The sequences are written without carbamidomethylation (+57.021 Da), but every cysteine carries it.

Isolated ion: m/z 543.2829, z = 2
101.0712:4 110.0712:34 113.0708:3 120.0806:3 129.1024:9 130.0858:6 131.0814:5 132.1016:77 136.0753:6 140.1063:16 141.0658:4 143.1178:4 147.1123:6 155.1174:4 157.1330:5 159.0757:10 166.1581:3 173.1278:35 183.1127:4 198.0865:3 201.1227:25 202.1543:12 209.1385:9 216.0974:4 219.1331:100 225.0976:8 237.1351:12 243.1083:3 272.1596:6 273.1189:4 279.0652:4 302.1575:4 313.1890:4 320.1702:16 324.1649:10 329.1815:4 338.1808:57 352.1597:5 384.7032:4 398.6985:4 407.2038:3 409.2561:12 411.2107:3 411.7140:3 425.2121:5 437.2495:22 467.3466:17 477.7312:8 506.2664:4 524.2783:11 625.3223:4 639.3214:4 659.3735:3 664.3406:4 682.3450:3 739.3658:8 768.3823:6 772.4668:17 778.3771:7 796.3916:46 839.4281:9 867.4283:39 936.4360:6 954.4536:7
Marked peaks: 110.0712 Imm-H, 131.0814 TG-CO internal, 132.1016 y1, 141.0658 TG-H2O internal, 159.0757 TG internal, 173.1278 a2, 183.1127 b2-H2O, 198.0865 TGG-H2O internal, 201.1227 b2, 209.1385 HV-CO internal, 216.0974 TGG internal, 219.1331 y2, 225.0976 SH internal, 237.1351 HV internal, 243.1083 GGGA internal, 272.1596 y3-H2O, 273.1189 TGGG internal, 320.1702 b3-H2O, 324.1649 SHV internal, 329.1815 y4-H2O, 338.1808 b3, 398.6985 b9++, 409.2561 a4, 425.2121 b10-H2O++, 437.2495 b4, 477.7312 b11++, 506.2664 b5-H2O, 524.2783 b5, 625.3223 b6, 664.3406 b7-H2O, 682.3450 b7, 739.3658 b8, 778.3771 b9-H2O, 796.3916 b9, 839.4281 a10, 867.4283 b10, 936.4360 b11-H2O, 954.4536 b11
Candidate peptides:
* LSHVSTGGGASL (confident, 99%)
PTMs: none
Calculated mass: 1084.5513 Da
Error: -0.0 ppm
Explained intensity: 80%
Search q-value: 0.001
Observed mass: 1084.551 Da
Termini: one end was not made by the enzyme

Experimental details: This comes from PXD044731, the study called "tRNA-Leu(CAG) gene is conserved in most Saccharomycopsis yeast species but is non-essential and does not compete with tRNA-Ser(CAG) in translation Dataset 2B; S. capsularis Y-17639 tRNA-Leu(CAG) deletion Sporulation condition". The sample analysed here came from Saccharomycopsis capsularis. The study asks whether the conserved tRNA-Leu(CAG) gene in Saccharomycopsis yeasts, which translate CUG as serine, contributes to translation, particularly during sporulation. This dataset covers a tRNA-Leu(CAG) deletion strain of S. capsularis grown under sporulation conditions, analysed by shotgun proteomics to check how CUG codons are translated. Sample details: strain: NRRL Y-17639; genotype: tRNA-Leu(CAG) deletion; material: cells; treatment: sporulation condition; medium: YM agar; time: 24 days at 25 °C. Digested with trypsin. Run on Q Exactive. Multiply charged fragments may be listed at their singly charged m/z, since the data were charge-deconvoluted.